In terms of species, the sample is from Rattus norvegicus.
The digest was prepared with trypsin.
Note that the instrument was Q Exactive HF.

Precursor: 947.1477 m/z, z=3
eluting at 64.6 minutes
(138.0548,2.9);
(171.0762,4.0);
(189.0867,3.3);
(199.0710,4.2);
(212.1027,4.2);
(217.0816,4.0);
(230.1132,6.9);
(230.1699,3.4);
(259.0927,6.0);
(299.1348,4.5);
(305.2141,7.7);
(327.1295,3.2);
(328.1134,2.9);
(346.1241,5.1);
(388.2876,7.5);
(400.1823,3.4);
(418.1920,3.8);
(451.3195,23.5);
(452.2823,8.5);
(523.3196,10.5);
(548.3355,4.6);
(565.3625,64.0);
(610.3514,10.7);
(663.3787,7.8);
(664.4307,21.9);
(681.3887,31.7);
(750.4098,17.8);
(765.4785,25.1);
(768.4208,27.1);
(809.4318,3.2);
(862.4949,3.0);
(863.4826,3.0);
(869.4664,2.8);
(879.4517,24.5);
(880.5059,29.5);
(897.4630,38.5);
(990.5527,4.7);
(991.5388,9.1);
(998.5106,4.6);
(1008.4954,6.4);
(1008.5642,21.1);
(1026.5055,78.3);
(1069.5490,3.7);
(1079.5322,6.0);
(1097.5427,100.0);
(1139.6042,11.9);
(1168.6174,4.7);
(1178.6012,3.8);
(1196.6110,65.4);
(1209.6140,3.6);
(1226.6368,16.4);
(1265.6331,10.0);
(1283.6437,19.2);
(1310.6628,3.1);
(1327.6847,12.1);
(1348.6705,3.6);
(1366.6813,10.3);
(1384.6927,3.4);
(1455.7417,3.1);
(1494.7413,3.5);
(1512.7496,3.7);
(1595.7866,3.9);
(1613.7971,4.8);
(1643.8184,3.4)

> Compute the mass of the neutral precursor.
2838.421 Da; that is (m/z − 1.00728) times 3.

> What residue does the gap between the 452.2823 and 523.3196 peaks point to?
The gap is 71.0373, which matches alanine (A), residue mass 71.0371.

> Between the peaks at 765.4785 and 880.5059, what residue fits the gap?
Gap 115.0274: aspartate (D), residue mass 115.0269.

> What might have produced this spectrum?
[TMTpro]-FASASEEAVSTQTSMQDTVNK[TMTpro], high, 99%

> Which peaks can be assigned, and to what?
451.3195 y1
565.3625 y2
664.4307 y3
765.4785 y4
880.5059 y5
1008.5642 y6
1139.6042 y7
1226.6368 y8
1327.6847 y9
1455.7417 y10
1643.8184 y12
452.2823 b1
523.3196 b2
610.3514 b3
681.3887 b4
768.4208 b5
897.4630 b6
1026.5055 b7
1097.5427 b8
1196.6110 b9
1283.6437 b10
1384.6927 b11
1512.7496 b12
1613.7971 b13
548.3355 y2-NH3
862.4949 y5-H2O
863.4826 y5-NH3
990.5527 y6-H2O
991.5388 y6-NH3
1209.6140 y8-NH3
1310.6628 y9-NH3
663.3787 b4-H2O
750.4098 b5-H2O
879.4517 b6-H2O
1008.4954 b7-H2O
1079.5322 b8-H2O
1178.6012 b9-H2O
1265.6331 b10-H2O
1366.6813 b11-H2O
1494.7413 b12-H2O
1595.7866 b13-H2O
869.4664 a6
998.5106 a7
1069.5490 a8
1168.6174 a9
171.0762 int ST-H2O
189.0867 int ST
199.0710 int SE-H2O
212.1027 int TQ-H2O
217.0816 int SE
230.1132 int TQ
259.0927 int EE
328.1134 int SEE-H2O
346.1241 int SEE
418.1920 int STQT
305.2141 cleaved tag

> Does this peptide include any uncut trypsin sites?
No site was missed.